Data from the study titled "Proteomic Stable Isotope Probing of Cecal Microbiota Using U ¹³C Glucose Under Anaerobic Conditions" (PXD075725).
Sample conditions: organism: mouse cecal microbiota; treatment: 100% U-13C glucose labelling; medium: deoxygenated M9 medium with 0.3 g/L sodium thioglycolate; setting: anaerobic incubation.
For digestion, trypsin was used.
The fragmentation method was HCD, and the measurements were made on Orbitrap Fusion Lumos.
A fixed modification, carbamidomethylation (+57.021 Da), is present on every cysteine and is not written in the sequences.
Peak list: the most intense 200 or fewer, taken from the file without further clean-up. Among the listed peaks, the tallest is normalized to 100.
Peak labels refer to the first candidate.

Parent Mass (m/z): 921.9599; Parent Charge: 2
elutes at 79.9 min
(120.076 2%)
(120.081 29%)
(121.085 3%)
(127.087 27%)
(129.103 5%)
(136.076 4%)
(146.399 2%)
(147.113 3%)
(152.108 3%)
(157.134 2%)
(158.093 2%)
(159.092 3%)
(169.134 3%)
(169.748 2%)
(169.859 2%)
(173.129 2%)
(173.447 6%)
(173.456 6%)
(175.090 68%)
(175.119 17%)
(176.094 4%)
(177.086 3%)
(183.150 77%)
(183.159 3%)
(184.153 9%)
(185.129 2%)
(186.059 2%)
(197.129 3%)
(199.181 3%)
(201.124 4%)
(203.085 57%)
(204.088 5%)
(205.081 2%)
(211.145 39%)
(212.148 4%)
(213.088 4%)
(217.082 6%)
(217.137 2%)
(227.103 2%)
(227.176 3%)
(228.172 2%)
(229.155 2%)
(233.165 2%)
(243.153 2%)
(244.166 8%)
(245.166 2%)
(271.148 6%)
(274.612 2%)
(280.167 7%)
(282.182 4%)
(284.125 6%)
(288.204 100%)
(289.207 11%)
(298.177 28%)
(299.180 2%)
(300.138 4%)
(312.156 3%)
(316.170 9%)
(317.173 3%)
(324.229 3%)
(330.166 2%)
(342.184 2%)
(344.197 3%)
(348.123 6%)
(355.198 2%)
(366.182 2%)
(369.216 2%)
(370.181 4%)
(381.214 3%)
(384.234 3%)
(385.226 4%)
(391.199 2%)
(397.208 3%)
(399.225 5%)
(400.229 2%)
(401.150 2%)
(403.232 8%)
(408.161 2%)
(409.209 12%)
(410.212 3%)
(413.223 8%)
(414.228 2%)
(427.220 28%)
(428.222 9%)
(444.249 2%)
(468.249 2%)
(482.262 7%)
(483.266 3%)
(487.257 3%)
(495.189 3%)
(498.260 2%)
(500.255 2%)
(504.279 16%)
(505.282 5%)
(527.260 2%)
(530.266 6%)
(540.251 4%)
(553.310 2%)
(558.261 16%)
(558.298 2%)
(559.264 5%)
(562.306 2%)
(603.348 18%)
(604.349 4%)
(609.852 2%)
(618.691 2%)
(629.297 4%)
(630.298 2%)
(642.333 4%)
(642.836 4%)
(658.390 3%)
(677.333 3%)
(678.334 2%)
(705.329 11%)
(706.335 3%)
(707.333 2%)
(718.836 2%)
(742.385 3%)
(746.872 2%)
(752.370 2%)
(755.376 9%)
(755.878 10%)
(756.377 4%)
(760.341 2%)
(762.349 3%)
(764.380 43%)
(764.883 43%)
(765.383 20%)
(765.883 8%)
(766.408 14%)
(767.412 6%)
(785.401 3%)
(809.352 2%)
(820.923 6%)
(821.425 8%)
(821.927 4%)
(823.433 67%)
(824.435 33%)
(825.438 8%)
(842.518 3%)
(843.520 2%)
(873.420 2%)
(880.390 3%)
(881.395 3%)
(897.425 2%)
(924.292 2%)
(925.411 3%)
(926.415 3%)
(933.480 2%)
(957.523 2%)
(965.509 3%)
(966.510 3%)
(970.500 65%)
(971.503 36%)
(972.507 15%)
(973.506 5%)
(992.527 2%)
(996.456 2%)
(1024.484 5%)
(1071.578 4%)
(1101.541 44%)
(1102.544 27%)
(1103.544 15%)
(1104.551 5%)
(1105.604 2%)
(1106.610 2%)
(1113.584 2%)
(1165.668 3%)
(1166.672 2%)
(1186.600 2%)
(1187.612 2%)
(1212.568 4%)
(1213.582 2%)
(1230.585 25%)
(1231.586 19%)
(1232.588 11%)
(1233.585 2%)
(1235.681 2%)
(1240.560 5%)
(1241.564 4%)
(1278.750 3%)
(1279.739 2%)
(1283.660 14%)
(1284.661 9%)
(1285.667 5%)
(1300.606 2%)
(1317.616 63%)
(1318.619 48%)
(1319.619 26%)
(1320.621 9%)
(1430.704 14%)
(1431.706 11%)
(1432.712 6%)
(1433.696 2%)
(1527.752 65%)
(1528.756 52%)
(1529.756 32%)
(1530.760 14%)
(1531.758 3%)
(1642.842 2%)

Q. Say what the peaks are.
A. 288.204 y(2) | 183.150 int IP-CO | 175.090 a(2) | 823.433 y(7) | 970.500 y(8) | 1527.752 y(13) | 1317.616 y(11) | 203.085 b(2) | 1528.756 y(13)+i | 1318.619 y(11)+i | 1101.541 y(9) | 764.883 y(13)²⁺+i | 764.380 y(13)²⁺ | 211.145 int IP | 971.503 y(8)+i | 824.435 y(7)+i | 1529.756 y(13)+2i | 120.081 imm F | 298.177 int PLS | 427.220 int PLSE | 1102.544 y(9)+i | 1319.619 y(11)+2i | 1230.585 y(10) | 765.383 y(13)²⁺+2i | 1231.586 y(10)+i | 603.348 y(5) | 175.119 y(1) | 504.279 y(4) | 558.261 int PLSEM | 972.507 y(8)+2i | 1103.544 y(9)+2i | 766.408 y(6) | 1530.760 y(13)+3i | 1430.704 y(12) | 289.207 y(2)+i | 1232.588 y(10)+2i | 1431.706 y(12)+i | 705.329 int PLSEMF | 755.878 y(13)-H2O²⁺+i | 316.170 b(3) | 1320.621 y(11)+3i | 184.153 int IP-CO+i | 428.222 int PLSE+i | 755.376 y(13)-H2O²⁺ | 765.883 y(13)²⁺+3i | 821.425 y(14)²⁺+i | 413.223 b(4) | 825.438 y(7)+2i | 403.232 y(3) | 280.167 int PLS-H2O | 820.923 y(14)²⁺ | 348.123 int SEM | 767.412 y(6)+i | 1432.712 y(12)+2i | 217.082 int SE | 973.506 y(8)+3i | 204.088 b(2)+i | 1104.551 y(9)+3i | 505.282 y(4)+i | 559.264 int PLSEM+i | 136.076 imm Y | 1212.568 y(10)-H2O | 176.094 a(2)+i | 604.349 y(5)+i | 821.927 y(14)²⁺+2i | 756.377 y(13)-H2O²⁺+2i | 212.148 int IP+i | 201.124 int LS | 385.226 a(4) | 121.085 imm F+i | 487.257 y(4)-NH3 | 312.156 int LSE-H2O | 495.189 int SEMF | 706.335 int PLSEMF+i | 324.229 int IPL | 317.173 b(3)+i | 742.385 b(7) | 158.093 y(1)-NH3 | 299.180 int PLS+i | 330.166 int LSE | 707.333 int PLSEMF+2i | 173.129 int LS-CO | 342.184 int MIP | 414.228 b(4)+i | 1233.585 y(10)+3i | 873.420 b(8) | 408.161 int EMF

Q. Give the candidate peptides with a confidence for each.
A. AMIPLSEMFGYVTDLR, 0.99

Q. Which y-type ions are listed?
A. y1, y2, y3, y4, y5, y6, y7, y8, y9, y10, y11, y12, y13 and y14.

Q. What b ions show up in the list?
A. b2, b3, b4, b7 and b8.